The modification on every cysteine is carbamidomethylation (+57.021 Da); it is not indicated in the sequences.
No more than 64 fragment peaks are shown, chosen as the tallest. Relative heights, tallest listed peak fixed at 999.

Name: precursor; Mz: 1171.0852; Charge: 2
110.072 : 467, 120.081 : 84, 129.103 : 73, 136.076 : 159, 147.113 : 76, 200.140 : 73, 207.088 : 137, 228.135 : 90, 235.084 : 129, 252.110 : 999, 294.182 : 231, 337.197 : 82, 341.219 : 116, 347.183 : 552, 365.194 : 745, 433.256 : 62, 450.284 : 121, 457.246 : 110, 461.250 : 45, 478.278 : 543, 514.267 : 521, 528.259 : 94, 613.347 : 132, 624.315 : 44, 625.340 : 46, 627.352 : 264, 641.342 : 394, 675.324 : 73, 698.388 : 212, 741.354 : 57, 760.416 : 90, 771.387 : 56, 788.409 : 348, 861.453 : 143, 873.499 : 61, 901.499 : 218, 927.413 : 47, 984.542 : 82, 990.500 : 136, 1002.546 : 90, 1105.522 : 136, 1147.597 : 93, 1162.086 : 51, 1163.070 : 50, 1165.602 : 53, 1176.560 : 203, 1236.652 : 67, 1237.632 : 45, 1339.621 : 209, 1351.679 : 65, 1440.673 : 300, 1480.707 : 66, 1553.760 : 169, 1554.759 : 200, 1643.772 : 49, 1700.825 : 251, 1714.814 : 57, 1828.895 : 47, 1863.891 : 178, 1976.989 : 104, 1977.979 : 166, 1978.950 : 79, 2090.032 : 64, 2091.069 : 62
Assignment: HNILYFLTYADEYAIGYFK [0.98]
Formula: C115H157N23O30; Order not shown by the fragments: H1-N2
Peak annotations:
* 252.110 = b2
* 365.194 = b3
* 347.183 = b3-H2O
* 478.278 = b4
* 514.267 = y4
* 110.072 = Imm-H
* 641.342 = b5
* 788.409 = b6
* 1440.673 = y12
* 627.352 = y5
* 1700.825 = y14
* 294.182 = y2
* 901.499 = b7
* 698.388 = y6
* 1339.621 = y11
* 1176.560 = y10
* 1554.759 = y13 isotope
* 1863.891 = y15
* 1553.760 = y13
* 1977.979 = y16 isotope
* 136.076 = Imm-Y
* 861.453 = y7
* 990.500 = y8
* 1105.522 = y9
* 613.347 = a5
* 235.084 = b2-NH3
* 450.284 = a4
* 341.219 = int. NIL
* 457.246 = y3
* 1976.989 = y16
* 1147.597 = b9-H2O
* 228.135 = int. NI
* 1002.546 = b8
* 760.416 = a6
* 120.081 = Imm-F
* 337.197 = a3
* 984.542 = b8-H2O
* 147.113 = y1
* 129.103 = y1-H2O
* 200.140 = int. NI-CO
* 1236.652 = b10
* 1480.707 = b12
* 1351.679 = b11
* 873.499 = a7
* 1714.814 = b14
* 771.387 = b6-NH3
* 1165.602 = b9
* 1162.086 = parent-H2O++
* 1643.772 = b13
* 461.250 = b4-NH3
* 624.315 = b5-NH3

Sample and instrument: The analysed material came from Homo sapiens. Cleavage enzyme: trypsin. Dissociation method: HCD.